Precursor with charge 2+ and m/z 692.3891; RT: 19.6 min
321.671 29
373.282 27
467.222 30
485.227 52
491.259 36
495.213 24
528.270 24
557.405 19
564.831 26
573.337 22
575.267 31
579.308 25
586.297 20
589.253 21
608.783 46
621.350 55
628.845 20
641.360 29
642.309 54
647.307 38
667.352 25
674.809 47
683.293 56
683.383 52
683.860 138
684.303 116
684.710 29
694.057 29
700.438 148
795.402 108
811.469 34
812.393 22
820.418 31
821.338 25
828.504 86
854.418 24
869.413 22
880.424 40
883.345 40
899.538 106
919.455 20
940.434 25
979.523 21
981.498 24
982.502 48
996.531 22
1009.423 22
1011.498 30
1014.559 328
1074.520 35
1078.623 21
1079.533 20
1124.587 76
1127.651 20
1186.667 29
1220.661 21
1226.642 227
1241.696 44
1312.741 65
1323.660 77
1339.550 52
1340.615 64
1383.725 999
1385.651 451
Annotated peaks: y3 (373.28), b6-18 (467.22), b6 (485.23), y12^2+ (621.35), precursor-18^2+ (683.38), precursor-17^2+ (683.86), y6 (700.44), y7-17 (811.47), b9 (812.39), y7 (828.50), y8 (899.54), b10 (940.43), y9-18 (996.53), b11 (1011.50), y9 (1014.56), b12 (1124.59), y10 (1127.65), y12 (1241.70), y13 (1312.74)
Best candidate: AAGGLDAQQQAILK
Certainty: 99%
Modified residues: none | Formula: C59H102N18O20 | Precursor error: +8.6 ppm | Intensity explained: 30% | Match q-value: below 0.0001 | Precursor neutral mass: 1382.764 Da | Order taken from the database: L13-K14

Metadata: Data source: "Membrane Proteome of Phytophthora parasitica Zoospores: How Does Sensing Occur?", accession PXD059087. Taxonomy: Phytophthora nicotianae. Recorded for this sample: material: zoospore flagella membrane fraction; time: zoospore stage; medium: V8 liquid medium, then 2% water agar for 7 days, zoospores released in water; extract: membrane-enriched (Mem-PER), SDS-PAGE gel band in-gel tryptic digest. The proteins were cleaved with trypsin. Instrument of acquisition: timsTOF Pro.